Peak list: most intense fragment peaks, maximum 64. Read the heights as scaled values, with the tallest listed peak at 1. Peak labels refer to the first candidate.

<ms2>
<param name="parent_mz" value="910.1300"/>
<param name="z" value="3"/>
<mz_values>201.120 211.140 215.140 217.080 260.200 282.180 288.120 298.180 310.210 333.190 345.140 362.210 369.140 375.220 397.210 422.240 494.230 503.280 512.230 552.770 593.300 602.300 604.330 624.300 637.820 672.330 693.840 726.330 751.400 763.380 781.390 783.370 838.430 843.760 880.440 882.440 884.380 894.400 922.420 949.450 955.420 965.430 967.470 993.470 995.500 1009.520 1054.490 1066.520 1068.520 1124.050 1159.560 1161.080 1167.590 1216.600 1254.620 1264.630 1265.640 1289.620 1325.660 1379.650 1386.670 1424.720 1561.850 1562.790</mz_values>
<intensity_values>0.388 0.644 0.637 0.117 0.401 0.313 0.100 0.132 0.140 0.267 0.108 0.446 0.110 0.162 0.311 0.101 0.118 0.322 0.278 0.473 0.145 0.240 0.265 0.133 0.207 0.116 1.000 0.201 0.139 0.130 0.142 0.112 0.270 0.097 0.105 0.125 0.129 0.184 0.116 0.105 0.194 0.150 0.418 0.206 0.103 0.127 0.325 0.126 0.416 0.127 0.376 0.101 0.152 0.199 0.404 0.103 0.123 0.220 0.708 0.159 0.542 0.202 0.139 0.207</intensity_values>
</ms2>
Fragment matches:
  260.20 y2 +LK
  375.22 y3 +D
  503.28 y5 +GA
  604.33 y6 +T
  751.40 y7 +F
  838.43 y8 +S
  967.47 y9 +E
  1068.52 y10 +T
  1254.62 y12 +SV
  1325.66 y13 +A
  1424.72 y14 +V
  1066.52 y20 2+
  1124.05 y21 2+ +D
  1159.56 y22 2+ +A
  1264.63 y24 2+ +PL
  201.12 b2 +SL
  298.18 b3 +P
  1167.59 b11
  781.39 b15 2+
  949.45 y9-H2O
  1386.67 b13-NH3
  693.84 b13-NH3 2+
  217.08 int. ES
  282.18 int. PLA
  345.14 int. TGAD
  397.21 int. PLAD
Putative peptide: SLPLADDVDLQHVASVTESFTGADLK
Conf.: near certain, 99%
Modified residues: none
Matched intensity: 50%
Cleavages seen: 18 of 25
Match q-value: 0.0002
From protein: Peroxisomal ATPase PEX1 (Pex1, D3ZZB2)
Organism: Rattus norvegicus
Stretches of unproven order: S1-L2, D7-Q11, G22-A23, L25-K26

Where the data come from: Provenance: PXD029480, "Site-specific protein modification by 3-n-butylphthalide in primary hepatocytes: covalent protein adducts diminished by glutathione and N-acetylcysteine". Source organism: Rattus norvegicus. Digestion of the proteins employed trypsin. Spectra were acquired on Q Exactive HF-X.